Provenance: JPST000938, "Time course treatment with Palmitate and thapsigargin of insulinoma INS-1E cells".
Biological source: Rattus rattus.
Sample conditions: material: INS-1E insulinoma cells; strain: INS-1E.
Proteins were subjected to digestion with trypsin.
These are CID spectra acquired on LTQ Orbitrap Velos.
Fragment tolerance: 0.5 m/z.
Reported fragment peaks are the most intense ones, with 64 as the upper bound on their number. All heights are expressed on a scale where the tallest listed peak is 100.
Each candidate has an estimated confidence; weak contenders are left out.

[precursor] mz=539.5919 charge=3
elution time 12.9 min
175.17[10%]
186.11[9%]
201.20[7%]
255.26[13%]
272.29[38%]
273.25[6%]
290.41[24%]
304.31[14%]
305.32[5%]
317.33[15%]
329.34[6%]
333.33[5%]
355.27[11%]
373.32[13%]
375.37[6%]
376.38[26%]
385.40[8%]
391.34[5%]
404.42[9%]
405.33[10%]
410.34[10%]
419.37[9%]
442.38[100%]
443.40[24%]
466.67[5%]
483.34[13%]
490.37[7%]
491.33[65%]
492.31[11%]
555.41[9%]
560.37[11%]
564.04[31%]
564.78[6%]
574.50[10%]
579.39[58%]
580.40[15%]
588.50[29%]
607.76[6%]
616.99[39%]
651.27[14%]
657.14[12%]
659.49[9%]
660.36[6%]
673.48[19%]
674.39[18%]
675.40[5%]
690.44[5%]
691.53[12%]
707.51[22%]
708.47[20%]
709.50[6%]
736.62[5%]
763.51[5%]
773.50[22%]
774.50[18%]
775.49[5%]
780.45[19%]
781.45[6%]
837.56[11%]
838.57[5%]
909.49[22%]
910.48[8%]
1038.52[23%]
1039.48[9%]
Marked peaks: y4 = 442.38 | b2 = 491.33 | y5 = 579.39 | b8(2+) = 616.99 | y2 = 272.29 | y9(2+) = 564.04 | b7(2+) = 588.50 | b1 = 376.38 | y5(2+) = 290.41 | y4 isotope = 443.40 | b6 = 1038.52 | b5 = 909.49 | b9(2+) = 673.48 | b4 = 780.45 | y5 isotope = 580.40 | b3 = 651.27 | y2-NH3 = 255.26 | y7 = 837.56 | b2 isotope = 492.31 | y7-H2O(2+) = 410.34 | y1 = 175.17 | y7(2+) = 419.37 | b6 isotope = 1039.48 | b5 isotope = 910.48 | y3 = 385.40 | b4 isotope = 781.45 | y6-H2O = 690.44 | y7 isotope = 838.57
Candidates:
#1 (itraq8)-ADC(cam)EEEHGIPR - 99%
Mods: an iTRAQ 8-plex tag on the N-terminus and carbamidomethylation on C3
Molecular formula: C59[13C]7H105N20[15N]O24S
Theoretical neutral mass: 1615.7567 Da
Mass error: -1.8 ppm
Matched intensity: 65%
Bonds covered: 10 of 10
From protein: inorganic diphosphatase (Ppa2, D4A830)
Order not fixed by the main ion series: none